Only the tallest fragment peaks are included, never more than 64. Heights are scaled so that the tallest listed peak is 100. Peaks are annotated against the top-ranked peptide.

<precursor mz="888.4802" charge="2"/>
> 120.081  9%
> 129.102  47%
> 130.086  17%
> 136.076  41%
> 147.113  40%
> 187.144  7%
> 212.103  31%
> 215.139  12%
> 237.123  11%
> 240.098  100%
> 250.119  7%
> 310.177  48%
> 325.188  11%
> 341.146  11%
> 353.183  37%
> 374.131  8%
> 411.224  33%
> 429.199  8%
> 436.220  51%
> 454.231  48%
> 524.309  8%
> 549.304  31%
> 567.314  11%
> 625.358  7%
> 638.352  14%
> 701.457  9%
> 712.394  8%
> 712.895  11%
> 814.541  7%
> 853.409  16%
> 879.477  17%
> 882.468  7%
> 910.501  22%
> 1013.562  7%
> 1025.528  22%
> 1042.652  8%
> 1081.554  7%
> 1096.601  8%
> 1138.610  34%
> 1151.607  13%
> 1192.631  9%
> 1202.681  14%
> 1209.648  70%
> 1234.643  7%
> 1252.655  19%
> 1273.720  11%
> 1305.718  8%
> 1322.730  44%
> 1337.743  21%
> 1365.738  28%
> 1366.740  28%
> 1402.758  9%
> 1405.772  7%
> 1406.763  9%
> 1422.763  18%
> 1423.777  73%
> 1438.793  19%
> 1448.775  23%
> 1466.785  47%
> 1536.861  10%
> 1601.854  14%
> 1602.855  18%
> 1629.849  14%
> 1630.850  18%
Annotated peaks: no assignments
Proposed peptide: no confident match

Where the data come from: Sample: Borreliella burgdorferi.